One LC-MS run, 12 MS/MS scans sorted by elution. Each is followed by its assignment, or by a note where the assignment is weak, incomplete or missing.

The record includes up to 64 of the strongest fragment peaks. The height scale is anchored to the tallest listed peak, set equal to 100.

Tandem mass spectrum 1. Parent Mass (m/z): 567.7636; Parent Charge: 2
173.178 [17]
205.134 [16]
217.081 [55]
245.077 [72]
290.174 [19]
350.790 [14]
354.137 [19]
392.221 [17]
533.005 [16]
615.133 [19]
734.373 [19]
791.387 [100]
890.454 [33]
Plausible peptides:
- DEVGGTC[Propionamide]LNR	very low
Measured neutral mass: 1133.513 Da
What each peak is: a2 at 217.08 | b2 at 245.08 | y6 at 734.37 | y7 at 791.39 | y8 at 890.45

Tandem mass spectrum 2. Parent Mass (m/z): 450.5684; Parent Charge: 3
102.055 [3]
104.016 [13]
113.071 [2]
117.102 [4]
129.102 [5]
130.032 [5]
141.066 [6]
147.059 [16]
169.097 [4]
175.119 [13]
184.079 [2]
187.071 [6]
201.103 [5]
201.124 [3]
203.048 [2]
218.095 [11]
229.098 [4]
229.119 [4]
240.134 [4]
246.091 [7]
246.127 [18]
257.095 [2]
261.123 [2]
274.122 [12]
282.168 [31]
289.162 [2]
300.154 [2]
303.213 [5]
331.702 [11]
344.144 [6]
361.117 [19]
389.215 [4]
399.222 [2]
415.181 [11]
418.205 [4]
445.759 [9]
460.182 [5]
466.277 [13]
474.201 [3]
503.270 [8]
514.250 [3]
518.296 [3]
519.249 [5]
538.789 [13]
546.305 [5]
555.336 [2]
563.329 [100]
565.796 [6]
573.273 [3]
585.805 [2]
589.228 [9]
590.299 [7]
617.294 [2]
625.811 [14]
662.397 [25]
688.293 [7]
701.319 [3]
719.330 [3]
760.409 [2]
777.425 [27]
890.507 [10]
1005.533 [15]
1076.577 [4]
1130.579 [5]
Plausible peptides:
- VC[Propionamide]ADLDVPYKR	medium
Measured neutral mass: 1348.683 Da
What each peak is: y1 at 175.12 | internal-AD at 187.07 | internal-DL-CO at 201.12 | internal-C[Propionamide]A-CO at 218.10 | internal-DL at 229.12 | internal-C[Propionamide]A at 246.09 | a2 at 246.13 | internal-PY at 261.12 | b2 at 274.12 | y4++ at 282.17 | internal-ADL at 300.15 | y2 at 303.21 | y5++ at 331.70 | internal-DLD at 344.14 | internal-C[Propionamide]AD at 361.12 | y6++ at 389.22 | internal-ADLD at 415.18 | y7++ at 445.76 | b4 at 460.18 | y3 at 466.28 | internal-C[Propionamide]ADL at 474.20 | y8++ at 503.27 | y9++ at 538.79 | y4-NH3 at 546.31 | y4 at 563.33 | b5 at 573.27 | y10-NH3++ at 617.29 | y10++ at 625.81 | y5 at 662.40 | b6 at 688.29 | y6 at 777.43 | y7 at 890.51 | y8 at 1005.53 | y9 at 1076.58

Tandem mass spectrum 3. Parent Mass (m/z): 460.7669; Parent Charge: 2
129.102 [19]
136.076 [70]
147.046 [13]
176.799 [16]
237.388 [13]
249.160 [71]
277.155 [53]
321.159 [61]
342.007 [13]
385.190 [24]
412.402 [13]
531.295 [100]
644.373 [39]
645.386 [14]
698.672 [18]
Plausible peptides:
- YLIPLC[Propionamide]K	medium
Measured neutral mass: 919.519 Da
What each peak is: y1-H2O at 129.10 | immonium Y at 136.08 | a2 at 249.16 | b2 at 277.16 | y2 at 321.16 | internal-PLC[Propionamide] at 385.19 | y4 at 531.30 | y5 at 644.37

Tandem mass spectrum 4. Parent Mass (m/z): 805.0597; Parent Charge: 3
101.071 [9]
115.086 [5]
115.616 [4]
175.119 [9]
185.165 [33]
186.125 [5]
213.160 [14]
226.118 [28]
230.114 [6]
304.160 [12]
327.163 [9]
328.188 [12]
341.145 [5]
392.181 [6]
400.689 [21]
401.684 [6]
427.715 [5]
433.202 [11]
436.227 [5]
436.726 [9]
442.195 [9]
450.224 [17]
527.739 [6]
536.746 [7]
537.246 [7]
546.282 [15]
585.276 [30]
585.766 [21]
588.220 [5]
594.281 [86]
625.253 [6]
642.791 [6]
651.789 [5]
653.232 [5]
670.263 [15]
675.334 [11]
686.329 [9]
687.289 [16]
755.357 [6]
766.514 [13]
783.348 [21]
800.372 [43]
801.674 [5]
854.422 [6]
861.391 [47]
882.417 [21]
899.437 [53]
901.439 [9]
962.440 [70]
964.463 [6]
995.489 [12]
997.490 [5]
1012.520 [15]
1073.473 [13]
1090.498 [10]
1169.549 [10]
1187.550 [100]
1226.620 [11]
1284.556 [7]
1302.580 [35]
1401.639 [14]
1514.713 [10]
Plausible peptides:
- IVGGC[Propionamide]ANNVLVDPQTGEELEER	medium
Measured neutral mass: 2412.157 Da
What each peak is: immonium Q at 101.07 | y1 at 175.12 | a2 at 185.17 | b2 at 213.16 | internal-PQ at 226.12 | internal-QT at 230.11 | y2 at 304.16 | internal-PQT at 327.16 | internal-LVD at 328.19 | internal-DPQ at 341.15 | y3 at 433.20 | internal-DPQT at 442.20 | y9-H2O++ at 536.75 | y9-NH3++ at 537.25 | y4 at 546.28 | y10-H2O++ at 585.28 | y10-NH3++ at 585.77 | y10++ at 594.28 | y11-H2O++ at 642.79 | y11++ at 651.79 | y5 at 675.33 | b7 at 686.33 | b8-NH3 at 783.35 | b8 at 800.37 | y7 at 861.39 | b9-NH3 at 882.42 | b9 at 899.44 | y8 at 962.44 | b10-NH3 at 995.49 | b10 at 1012.52 | y9-NH3 at 1073.47 | y9 at 1090.50 | y10-H2O at 1169.55 | y10 at 1187.55 | b12 at 1226.62 | y11-H2O at 1284.56 | y11 at 1302.58 | y12 at 1401.64 | y13 at 1514.71

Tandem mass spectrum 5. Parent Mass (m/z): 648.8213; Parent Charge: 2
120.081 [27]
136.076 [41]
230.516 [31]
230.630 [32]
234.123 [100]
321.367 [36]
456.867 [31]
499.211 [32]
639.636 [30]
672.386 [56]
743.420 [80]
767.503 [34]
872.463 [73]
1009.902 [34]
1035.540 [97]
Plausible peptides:
- NFYEAPLC[Propionamide]IR	very low
Measured neutral mass: 1295.628 Da
What each peak is: immonium F at 120.08 | immonium Y at 136.08 | a2 at 234.12 | y5 at 672.39 | y6 at 743.42 | y7 at 872.46 | y8 at 1035.54

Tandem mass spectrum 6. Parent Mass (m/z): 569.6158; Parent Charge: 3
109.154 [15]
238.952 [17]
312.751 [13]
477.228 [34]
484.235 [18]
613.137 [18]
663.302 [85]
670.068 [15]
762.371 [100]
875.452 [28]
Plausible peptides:
- TGEPVYNAIVWQC[Propionamide]R	low
Measured neutral mass: 1705.826 Da
What each peak is: y3 at 477.23 | b5 at 484.24 | y4 at 663.30 | y5 at 762.37 | y6 at 875.45

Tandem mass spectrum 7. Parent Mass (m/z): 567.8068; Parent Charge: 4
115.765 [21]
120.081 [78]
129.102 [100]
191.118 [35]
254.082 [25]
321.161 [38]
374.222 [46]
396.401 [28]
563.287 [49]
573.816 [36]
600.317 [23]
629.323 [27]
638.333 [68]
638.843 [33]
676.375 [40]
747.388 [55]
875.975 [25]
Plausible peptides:
- IFKESGIAFENDKIIEIC[Propionamide]K	low
Measured neutral mass: 2267.198 Da
What each peak is: immonium F at 120.08 | y1-H2O at 129.10 | y2 at 321.16 | y4 at 563.29 | y9++ at 573.82 | y10-H2O++ at 629.32 | y10++ at 638.33 | y5 at 676.38 | y12++ at 747.39

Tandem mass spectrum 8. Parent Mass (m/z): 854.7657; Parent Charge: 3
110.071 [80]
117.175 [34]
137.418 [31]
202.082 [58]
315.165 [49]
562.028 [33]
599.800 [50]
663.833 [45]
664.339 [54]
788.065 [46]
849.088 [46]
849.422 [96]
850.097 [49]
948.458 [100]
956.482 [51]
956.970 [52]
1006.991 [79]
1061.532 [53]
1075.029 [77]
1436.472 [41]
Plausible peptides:
- NSIVHTGAVIEDGAHLENC[Propionamide]IVGSR	very low
Measured neutral mass: 2561.275 Da
What each peak is: immonium H at 110.07 | b2 at 202.08 | b3 at 315.17 | y10++ at 599.80 | y12++ at 663.83 | y12++ isotope at 664.34 | precursor-NH3+++ at 849.09 | precursor-NH3+++ isotope at 849.42 | y8 at 948.46 | y9 at 1061.53 | y20++ at 1075.03

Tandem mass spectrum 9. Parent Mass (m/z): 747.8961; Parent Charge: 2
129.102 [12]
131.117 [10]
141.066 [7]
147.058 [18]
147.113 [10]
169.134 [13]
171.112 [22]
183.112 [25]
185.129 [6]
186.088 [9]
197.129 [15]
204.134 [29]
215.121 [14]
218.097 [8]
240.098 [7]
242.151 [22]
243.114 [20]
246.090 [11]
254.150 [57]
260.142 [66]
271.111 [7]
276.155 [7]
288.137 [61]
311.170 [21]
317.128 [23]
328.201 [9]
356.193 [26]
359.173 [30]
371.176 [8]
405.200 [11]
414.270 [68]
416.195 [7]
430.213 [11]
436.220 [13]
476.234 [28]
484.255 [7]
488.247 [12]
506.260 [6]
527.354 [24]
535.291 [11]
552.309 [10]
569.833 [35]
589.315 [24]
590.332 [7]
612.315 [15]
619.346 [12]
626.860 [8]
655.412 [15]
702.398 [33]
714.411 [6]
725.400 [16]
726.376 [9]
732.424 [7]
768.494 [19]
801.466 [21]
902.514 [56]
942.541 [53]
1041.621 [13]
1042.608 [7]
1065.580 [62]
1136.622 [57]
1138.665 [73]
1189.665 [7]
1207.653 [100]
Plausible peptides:
- LC[Propionamide]AAYTVLLAEEK	medium
Measured neutral mass: 1493.778 Da
What each peak is: y1-H2O at 129.10 | y1 at 147.11 | internal-LA at 185.13 | internal-C[Propionamide]A-CO at 218.10 | internal-C[Propionamide]A at 246.09 | a2 at 260.14 | y2 at 276.16 | b2 at 288.14 | internal-C[Propionamide]AA at 317.13 | b3 at 359.17 | y3 at 405.20 | b4 at 430.21 | y4 at 476.23 | y5 at 589.32 | y6 at 702.40 | y7 at 801.47 | y8 at 902.51 | y9 at 1065.58 | y10 at 1136.62 | y11 at 1207.65

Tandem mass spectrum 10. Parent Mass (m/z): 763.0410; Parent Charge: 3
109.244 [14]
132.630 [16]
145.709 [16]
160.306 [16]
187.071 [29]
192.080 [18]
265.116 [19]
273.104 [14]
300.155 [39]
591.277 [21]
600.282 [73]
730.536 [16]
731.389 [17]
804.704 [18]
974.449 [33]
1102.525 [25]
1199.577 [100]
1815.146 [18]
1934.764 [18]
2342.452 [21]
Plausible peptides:
- GELLGAFGLTEPGAGT[Dehydrated]DASGQQTK	very low
- GELLGAFGLTEPGAGTDASGQQT[Dehydrated]K	very low
- GELLGAFGLTEPGAGTDAS[Dehydrated]GQQTK	very low
- GELLGAFGLTEPGAGTD[Dehydrated]ASGQQTK	very low
Positional isomers that this scan does not fully resolve.
Measured neutral mass: 2286.101 Da
What each peak is, taking the likeliest candidate: b2 at 187.07 | b3 at 300.16 | y13-H2O++ at 591.28 | y13++ at 600.28 | y10 at 974.45 | y12 at 1102.53 | y13 at 1199.58

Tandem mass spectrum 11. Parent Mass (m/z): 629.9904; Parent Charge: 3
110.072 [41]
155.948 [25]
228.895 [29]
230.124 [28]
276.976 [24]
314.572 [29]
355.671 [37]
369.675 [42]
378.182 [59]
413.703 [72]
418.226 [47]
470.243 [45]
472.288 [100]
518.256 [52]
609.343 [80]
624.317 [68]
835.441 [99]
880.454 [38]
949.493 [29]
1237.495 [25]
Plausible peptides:
- QAFRDHALNPEHPVTR	fairly high
Mods: none
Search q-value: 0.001
Measured neutral mass: 1886.949 Da
What each peak is: immonium H at 110.07 | b6-NH3++ at 369.68 | b6++ at 378.18 | b7++ at 413.70 | y7++ at 418.23 | b8++ at 470.24 | y4 at 472.29 | b9-H2O++ at 518.26 | y5 at 609.34 | precursor-NH3+++ at 624.32 | y7 at 835.44 | y15++ at 880.45 | y8 at 949.49

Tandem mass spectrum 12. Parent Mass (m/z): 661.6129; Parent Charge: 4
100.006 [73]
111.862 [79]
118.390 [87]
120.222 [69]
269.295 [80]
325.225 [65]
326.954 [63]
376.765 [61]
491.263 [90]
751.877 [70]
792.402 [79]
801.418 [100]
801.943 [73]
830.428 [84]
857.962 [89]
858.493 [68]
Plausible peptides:
- IVGIHGSPRPQGN[Deamidated]STVLVDAVLEGAR	very low
- IVGIHGSPRPQ[Deamidated]GNSTVLVDAVLEGAR	very low
Positional isomers that this scan does not fully resolve.
Measured neutral mass: 2642.422 Da
What each peak is, taking the likeliest candidate: b15++ at 751.88 | b16-H2O++ at 792.40 | b16++ at 801.42 | y8 at 830.43 | b17++ at 857.96

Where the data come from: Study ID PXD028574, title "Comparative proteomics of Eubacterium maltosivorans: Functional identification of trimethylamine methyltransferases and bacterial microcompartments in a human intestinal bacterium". The sample was prepared from Eubacterium maltosivorans. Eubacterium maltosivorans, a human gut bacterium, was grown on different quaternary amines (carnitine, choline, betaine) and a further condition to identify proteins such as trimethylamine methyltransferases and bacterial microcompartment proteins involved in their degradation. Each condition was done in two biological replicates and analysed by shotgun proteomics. Enzymatic digestion was performed using trypsin. Instrument = Orbitrap Exploris 480; fragmentation = HCD.